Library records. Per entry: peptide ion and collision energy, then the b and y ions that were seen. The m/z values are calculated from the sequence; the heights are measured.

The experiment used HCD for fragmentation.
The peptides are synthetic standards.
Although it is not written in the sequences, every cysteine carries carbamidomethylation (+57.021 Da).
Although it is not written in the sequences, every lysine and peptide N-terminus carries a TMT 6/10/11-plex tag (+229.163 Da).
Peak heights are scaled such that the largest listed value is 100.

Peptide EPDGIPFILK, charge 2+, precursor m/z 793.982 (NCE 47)
mass=359.21, height=100 <b1> / mass=376.28, height=51 <y1> / mass=456.27, height=4 <b2> / mass=489.36, height=34 <y2> / mass=571.29, height=48 <b3> /
mass=602.44, height=13 <y3> / mass=628.31, height=45 <b4> / mass=741.40, height=14 <b5> / mass=749.51, height=4 <y4> / mass=838.45, height=2 <b6> /
mass=846.57, height=20 <y5> / mass=985.52, height=2 <b7>

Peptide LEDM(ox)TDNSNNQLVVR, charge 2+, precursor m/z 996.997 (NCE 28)
mass=175.12, height=35 <y1> / mass=274.19, height=10 <y2> / mass=343.25, height=32 <b1> / mass=373.26, height=8 <y3> / mass=472.30, height=33 <b2> /
mass=486.34, height=7 <y4> / mass=587.32, height=100 <b3> / mass=614.40, height=6 <y5> / mass=728.44, height=5 <y6> / mass=734.36, height=6 <b4> /
mass=835.41, height=4 <b5> / mass=842.48, height=5 <y7> / mass=929.52, height=13 <y8> / mass=950.43, height=24 <b6> / mass=1043.56, height=47 <y9> /
mass=1158.59, height=17 <y10> / mass=1259.63, height=5 <y11> / mass=1406.67, height=7 <y12>

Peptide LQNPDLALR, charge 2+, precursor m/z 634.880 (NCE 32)
mass=175.12, height=48 <y1> / mass=288.20, height=4 <y2> / mass=343.25, height=28 <b1> / mass=359.24, height=5 <y3> / mass=399.73, height=3 <y7++> /
mass=471.31, height=23 <b2> / mass=472.32, height=100 <y4> / mass=585.36, height=29 <b3> / mass=587.35, height=2 <y5> / mass=682.41, height=2 <b4> /
mass=684.40, height=12 <y6> / mass=797.44, height=51 <b5> / mass=798.45, height=30 <y7> / mass=910.52, height=10 <b6> / mass=926.51, height=12 <y8> /
mass=981.56, height=15 <b7> / mass=1094.64, height=7 <b8>

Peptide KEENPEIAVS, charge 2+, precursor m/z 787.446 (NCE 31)
mass=205.12, height=2 <y2> / mass=528.81, height=3 <b5++> / mass=587.43, height=1 <b1> / mass=593.33, height=73 <b6++> / mass=649.87, height=62 <b7++> /
mass=685.39, height=100 <b8++> / mass=734.92, height=24 <b9++> / mass=845.51, height=2 <b3> / mass=959.56, height=9 <b4> / mass=1185.65, height=5 <b6> /
mass=1298.74, height=2 <b7> / mass=1369.77, height=2 <b8>

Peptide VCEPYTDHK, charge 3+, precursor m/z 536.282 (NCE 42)
mass=257.17, height=39 <y2++> / mass=314.68, height=8 <y3++> / mass=329.24, height=25 <b1> / mass=365.21, height=6 <y4++> / mass=376.28, height=70 <y1> /
mass=446.74, height=3 <y5++> / mass=489.27, height=45 <b2> / mass=495.27, height=6 <y6++> / mass=513.33, height=55 <y2> / mass=618.31, height=100 <b3> /
mass=628.36, height=16 <y3> / mass=715.36, height=8 <b4> / mass=729.41, height=16 <y4> / mass=878.43, height=7 <b5> / mass=892.47, height=3 <y5> /
mass=989.53, height=4 <y6> / mass=1094.50, height=6 <b7>

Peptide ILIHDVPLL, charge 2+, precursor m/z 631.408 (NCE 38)
mass=245.19, height=8 <y2> / mass=342.24, height=22 <y3> / mass=343.25, height=8 <b1> / mass=353.74, height=18 <b4++> / mass=411.26, height=100 <b5++> /
mass=456.34, height=19 <b2> / mass=460.79, height=16 <b6++> / mass=509.32, height=5 <b7++> / mass=569.42, height=30 <b3> / mass=706.48, height=4 <b4> /
mass=821.51, height=41 <b5> / mass=920.58, height=8 <b6>

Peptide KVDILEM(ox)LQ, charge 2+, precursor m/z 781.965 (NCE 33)
mass=147.08, height=20 <y1> / mass=260.16, height=18 <y2> / mass=407.20, height=6 <y3> / mass=457.81, height=12 <b4++> / mass=514.35, height=19 <b5++> /
mass=536.24, height=1 <y4> / mass=578.87, height=67 <b6++> / mass=587.43, height=5 <b1> / mass=652.39, height=100 <b7++> / mass=686.50, height=2 <b2> /
mass=708.93, height=38 <b8++> / mass=762.41, height=1 <y6> / mass=801.52, height=13 <b3> / mass=914.61, height=7 <b4> / mass=1027.69, height=9 <b5> /
mass=1156.73, height=11 <b6> / mass=1303.77, height=3 <b7>

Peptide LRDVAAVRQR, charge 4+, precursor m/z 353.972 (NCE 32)
mass=175.12, height=95 <y1> / mass=250.18, height=15 <b2++> / mass=279.68, height=10 <y4++> / mass=303.18, height=45 <y2> / mass=307.69, height=92 <b3++> /
mass=315.20, height=25 <y5++> / mass=343.25, height=22 <b1> / mass=350.71, height=100 <y6++> / mass=357.23, height=40 <b4++> / mass=357.54, height=8 <y9+++> /
mass=370.90, height=18 <b8+++> / mass=392.75, height=95 <b5++> / mass=400.25, height=77 <y7++> / mass=413.59, height=10 <b9+++> / mass=428.27, height=98 <b6++> /
mass=457.76, height=30 <y8++> / mass=477.80, height=18 <b7++> / mass=629.38, height=5 <y5> / mass=700.42, height=10 <y6> / mass=784.49, height=12 <b5> /
mass=855.52, height=10 <b6>

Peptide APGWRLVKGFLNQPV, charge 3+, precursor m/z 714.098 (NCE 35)
mass=118.09, height=5 <y1> / mass=215.14, height=100 <y2> / mass=301.21, height=36 <b1> / mass=343.20, height=2 <y3> / mass=399.23, height=4 <b5++> /
mass=455.28, height=2 <b3> / mass=641.36, height=2 <b4> / mass=683.94, height=4 <b8++> / mass=712.45, height=4 <b9++> / mass=785.98, height=14 <b10++> /
mass=842.53, height=14 <b11++> / mass=843.51, height=4 <y12++> / mass=872.02, height=4 <y13++> / mass=899.55, height=52 <b12++> / mass=920.54, height=22 <y14++> /
mass=963.58, height=45 <b13++>